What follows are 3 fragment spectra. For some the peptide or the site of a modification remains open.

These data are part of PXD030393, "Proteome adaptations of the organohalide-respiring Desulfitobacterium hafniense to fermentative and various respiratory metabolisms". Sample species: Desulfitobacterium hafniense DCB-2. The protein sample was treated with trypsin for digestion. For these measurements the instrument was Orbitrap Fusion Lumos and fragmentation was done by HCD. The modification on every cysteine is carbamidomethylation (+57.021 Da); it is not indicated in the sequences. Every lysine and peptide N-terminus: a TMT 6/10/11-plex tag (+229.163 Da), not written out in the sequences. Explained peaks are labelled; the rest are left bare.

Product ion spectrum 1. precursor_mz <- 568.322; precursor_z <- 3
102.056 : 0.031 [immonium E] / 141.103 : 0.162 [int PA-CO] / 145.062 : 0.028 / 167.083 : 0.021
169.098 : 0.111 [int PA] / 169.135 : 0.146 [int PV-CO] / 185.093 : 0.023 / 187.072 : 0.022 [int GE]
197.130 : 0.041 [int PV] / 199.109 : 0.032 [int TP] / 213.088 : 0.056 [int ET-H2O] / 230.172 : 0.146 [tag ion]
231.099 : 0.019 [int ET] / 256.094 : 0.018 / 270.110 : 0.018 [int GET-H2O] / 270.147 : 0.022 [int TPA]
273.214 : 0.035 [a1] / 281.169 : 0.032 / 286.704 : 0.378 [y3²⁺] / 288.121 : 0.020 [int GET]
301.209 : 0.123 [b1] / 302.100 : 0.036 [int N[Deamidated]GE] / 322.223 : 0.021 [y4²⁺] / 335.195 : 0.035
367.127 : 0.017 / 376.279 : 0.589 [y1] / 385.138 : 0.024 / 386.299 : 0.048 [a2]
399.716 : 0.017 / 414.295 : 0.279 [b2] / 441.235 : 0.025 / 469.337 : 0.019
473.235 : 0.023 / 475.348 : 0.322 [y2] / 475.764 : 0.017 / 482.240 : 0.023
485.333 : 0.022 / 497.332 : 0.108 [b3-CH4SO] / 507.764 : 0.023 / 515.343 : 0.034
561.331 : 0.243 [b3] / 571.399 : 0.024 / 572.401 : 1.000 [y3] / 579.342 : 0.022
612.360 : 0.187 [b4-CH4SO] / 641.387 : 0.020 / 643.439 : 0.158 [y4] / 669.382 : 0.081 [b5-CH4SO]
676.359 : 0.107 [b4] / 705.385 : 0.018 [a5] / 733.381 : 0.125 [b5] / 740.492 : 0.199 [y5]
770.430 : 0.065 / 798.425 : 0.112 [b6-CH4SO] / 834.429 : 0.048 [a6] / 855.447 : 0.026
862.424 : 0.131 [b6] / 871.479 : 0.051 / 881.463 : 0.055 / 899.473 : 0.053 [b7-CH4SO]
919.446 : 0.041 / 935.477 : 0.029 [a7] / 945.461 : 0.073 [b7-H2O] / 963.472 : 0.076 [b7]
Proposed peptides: {"ALM[Oxidation]N[Deamidated]GETPAPVK": "50%", "AIM[Oxidation]N[Deamidated]GETPAPVK": "50%"}
The I/L forms fit the peaks equally well.
Precursor neutral mass: 1701.944 Da

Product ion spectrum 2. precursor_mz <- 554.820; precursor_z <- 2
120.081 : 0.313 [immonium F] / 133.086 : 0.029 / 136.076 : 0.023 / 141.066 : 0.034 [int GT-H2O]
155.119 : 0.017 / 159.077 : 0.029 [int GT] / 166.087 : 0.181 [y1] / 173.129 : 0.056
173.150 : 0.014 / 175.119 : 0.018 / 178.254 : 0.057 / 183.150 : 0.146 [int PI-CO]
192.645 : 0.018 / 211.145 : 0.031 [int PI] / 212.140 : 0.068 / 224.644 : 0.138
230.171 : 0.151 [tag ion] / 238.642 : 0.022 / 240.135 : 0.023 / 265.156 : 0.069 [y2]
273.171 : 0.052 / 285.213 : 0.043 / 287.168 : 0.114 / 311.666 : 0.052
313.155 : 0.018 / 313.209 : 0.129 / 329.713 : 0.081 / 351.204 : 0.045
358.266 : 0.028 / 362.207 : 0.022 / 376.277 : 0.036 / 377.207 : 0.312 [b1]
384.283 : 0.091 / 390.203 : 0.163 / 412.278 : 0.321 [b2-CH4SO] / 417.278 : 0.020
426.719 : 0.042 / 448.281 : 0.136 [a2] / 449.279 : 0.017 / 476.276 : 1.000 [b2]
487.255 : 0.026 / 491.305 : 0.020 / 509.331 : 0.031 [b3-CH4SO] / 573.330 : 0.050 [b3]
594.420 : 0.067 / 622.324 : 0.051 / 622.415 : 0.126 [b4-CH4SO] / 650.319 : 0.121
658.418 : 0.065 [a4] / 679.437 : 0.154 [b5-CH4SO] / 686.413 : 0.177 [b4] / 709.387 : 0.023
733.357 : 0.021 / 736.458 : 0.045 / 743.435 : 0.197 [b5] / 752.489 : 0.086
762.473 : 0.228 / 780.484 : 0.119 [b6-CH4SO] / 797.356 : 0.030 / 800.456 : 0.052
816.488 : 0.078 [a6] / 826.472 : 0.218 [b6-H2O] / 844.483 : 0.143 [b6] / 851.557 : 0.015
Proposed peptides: {"M[Oxidation]VPIGTVF": "99%"}
Bond coverage: 7 of 7
Precursor neutral mass: 1107.625 Da
Stretches of unproven order: none

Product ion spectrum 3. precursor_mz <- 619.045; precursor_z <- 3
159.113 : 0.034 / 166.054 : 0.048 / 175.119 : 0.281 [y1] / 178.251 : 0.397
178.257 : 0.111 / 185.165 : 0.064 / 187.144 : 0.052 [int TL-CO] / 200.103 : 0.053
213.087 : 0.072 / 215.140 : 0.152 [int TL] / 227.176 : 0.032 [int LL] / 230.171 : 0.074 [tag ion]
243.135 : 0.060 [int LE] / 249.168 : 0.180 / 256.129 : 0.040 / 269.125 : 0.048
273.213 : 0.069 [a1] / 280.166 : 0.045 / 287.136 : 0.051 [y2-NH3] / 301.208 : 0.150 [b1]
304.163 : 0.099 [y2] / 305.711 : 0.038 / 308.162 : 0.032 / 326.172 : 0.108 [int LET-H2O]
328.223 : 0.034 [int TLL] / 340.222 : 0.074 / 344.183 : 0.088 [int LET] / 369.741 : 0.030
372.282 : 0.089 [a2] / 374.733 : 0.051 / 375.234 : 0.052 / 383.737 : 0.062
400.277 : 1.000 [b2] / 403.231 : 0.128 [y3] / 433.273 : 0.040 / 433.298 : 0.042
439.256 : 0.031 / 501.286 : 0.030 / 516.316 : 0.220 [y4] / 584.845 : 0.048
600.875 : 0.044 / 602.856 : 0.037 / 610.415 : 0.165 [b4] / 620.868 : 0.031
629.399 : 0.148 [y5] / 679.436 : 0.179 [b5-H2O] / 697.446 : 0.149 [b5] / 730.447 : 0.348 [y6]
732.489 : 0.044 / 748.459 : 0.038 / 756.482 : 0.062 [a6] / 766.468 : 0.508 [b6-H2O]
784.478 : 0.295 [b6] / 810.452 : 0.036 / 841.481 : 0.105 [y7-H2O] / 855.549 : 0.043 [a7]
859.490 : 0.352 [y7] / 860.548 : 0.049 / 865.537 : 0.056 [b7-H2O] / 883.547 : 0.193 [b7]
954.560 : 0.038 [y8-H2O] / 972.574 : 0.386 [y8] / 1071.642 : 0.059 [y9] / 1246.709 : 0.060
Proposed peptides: {"AVPLSSVLETLLVER": "99%"}
Bond coverage: 13 of 14
Precursor neutral mass: 1854.113 Da
Stretches of unproven order: P3-L4